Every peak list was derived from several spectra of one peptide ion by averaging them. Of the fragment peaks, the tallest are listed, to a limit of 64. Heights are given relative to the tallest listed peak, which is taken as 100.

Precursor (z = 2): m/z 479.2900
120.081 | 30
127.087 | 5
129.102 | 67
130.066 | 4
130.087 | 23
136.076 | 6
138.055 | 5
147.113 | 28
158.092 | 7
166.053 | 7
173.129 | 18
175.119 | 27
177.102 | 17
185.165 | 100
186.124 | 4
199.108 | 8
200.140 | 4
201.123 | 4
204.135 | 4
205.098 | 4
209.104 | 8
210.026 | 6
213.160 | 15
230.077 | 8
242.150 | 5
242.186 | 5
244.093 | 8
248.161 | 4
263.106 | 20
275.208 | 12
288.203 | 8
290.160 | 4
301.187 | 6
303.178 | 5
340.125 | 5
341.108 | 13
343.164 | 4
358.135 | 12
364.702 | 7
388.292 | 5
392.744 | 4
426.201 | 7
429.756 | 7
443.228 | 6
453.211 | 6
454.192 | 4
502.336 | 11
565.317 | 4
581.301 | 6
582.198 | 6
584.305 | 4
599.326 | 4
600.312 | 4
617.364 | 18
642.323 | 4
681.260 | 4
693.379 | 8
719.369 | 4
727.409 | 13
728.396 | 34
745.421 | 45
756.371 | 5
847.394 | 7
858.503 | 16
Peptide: VIQDNLKK
Match probability: 0.99
Modified residues: none; Formula: C42H76N12O13; Bonds covered: 7 of 7; Source protein: ATP-dependent Clp protease ATP-binding subunit ClpA (clpA, P0ABH9); Residues: 707-714; Taxon: Escherichia coli; Order not fixed by the main ion series: none
Peaks accounted for:
129.102 → y1-H2O
130.087 → y1-NH3
147.113 → y1
185.165 → a2
213.160 → b2
230.077 → int(DN)
242.150 → int(IQ)
242.186 → int(LK)
244.093 → int(QD)
275.208 → y2
343.164 → int(DNL)
358.135 → int(QDN)
364.702 → y6-NH3 2+
388.292 → y3
429.756 → y7 2+
502.336 → y4
617.364 → y5
727.409 → y6-H2O
728.396 → y6-NH3
745.421 → y6
858.503 → y7

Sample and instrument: The biological source of the sample is Escherichia coli. Fragmentation = HCD.